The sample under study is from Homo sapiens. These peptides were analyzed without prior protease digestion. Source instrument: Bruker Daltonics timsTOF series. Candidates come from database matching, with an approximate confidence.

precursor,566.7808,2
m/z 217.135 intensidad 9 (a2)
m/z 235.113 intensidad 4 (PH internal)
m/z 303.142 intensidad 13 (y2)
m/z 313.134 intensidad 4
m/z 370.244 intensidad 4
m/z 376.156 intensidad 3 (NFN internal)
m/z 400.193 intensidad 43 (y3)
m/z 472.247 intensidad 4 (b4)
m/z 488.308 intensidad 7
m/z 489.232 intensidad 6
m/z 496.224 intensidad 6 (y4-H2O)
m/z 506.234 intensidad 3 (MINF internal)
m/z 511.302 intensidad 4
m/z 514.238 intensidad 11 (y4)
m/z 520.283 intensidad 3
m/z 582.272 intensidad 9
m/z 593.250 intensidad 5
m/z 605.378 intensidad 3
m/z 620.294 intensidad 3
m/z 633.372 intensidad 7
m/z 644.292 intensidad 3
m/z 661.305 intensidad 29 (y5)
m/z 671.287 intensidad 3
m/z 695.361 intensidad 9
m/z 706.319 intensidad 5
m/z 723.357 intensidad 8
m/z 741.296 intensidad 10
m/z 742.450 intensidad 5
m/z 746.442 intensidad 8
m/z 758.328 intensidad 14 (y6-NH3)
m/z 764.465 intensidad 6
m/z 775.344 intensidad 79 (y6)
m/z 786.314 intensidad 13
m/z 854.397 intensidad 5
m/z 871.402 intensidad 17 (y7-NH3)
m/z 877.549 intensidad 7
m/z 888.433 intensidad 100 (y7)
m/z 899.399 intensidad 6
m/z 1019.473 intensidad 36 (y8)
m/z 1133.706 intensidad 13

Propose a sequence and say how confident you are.
#1 IMINFNPHF - secure